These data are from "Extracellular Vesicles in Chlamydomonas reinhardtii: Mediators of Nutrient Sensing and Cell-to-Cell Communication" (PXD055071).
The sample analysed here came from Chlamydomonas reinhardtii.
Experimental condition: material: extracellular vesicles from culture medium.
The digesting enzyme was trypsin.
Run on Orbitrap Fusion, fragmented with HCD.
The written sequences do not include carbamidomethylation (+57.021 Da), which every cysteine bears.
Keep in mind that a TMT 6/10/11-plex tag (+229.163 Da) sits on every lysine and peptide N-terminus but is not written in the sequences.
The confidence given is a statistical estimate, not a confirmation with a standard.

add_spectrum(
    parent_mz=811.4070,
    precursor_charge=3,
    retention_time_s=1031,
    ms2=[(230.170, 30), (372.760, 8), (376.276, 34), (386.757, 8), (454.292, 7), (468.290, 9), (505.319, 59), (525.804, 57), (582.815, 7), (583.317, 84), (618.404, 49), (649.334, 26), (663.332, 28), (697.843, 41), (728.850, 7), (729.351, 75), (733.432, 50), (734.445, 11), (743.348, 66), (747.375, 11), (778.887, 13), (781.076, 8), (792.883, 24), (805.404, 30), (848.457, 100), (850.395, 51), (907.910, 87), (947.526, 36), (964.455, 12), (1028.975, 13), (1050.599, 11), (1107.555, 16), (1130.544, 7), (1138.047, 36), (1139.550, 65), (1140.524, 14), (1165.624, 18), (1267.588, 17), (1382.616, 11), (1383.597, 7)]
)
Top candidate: KGGAYDDCCVDDIEK (99%)
PTMs: only the fixed ones | Elemental formula: C94[13C]12H169N22[15N]3O35S2 | Calculated monoisotopic mass: 2431.1968 Da | Error: +1.0 ppm | Matched intensity: 72% | Backbone bonds with an ion: 11 of 14 | Protein match: Pherophorin domain-containing protein (CHLRE_03g155300v5, A0A2K3DW03) | Species: Chlamydomonas reinhardtii | Neutral mass: 2431.199 Da
Peak identities:
230.170  whole tag
376.276  y1
386.757  b4²⁺
468.290  b5²⁺
505.319  y2
525.804  b6²⁺
583.317  b7²⁺
618.404  y3
663.332  b8²⁺
733.432  y4
743.348  b9²⁺
792.883  b10²⁺
805.404  prec-H2O³⁺
848.457  y5
850.395  b11²⁺
907.910  b12²⁺
947.526  y6
964.455  b13²⁺
1028.975  b14²⁺
1050.599  b6
1107.555  y7
1165.624  b7
1267.588  y8
1382.616  y9